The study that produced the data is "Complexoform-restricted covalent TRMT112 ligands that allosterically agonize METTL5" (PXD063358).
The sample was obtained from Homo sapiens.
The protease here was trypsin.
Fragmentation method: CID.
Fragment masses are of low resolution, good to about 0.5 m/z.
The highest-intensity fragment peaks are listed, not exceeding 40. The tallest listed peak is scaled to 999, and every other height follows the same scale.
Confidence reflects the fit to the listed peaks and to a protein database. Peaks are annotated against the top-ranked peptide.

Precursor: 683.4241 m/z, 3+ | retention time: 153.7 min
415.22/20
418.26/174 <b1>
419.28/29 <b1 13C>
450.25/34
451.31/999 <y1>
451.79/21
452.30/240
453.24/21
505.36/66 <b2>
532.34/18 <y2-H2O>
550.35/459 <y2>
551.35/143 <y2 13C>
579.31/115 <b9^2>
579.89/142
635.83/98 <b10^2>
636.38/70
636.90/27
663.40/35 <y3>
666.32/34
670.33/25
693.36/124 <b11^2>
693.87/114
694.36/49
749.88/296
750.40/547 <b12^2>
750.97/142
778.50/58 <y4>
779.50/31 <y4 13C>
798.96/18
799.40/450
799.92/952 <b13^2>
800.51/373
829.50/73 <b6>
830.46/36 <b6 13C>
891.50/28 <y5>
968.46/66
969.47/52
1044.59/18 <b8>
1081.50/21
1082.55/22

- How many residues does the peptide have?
  14 residues.

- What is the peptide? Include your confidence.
  [TMTpro]-ISPGGISQILDLVK[TMTpro] 0.99

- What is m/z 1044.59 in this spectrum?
  Identity of m/z 1044.59: b8 - the first 8 residues (ISPGGISQ), charge 1+.

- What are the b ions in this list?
  b1, b2, b6, b8, b9, b10, b11, b12 and b13.

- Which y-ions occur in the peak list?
  y1, y2, y3, y4 and y5.

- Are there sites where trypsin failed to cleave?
  There are none.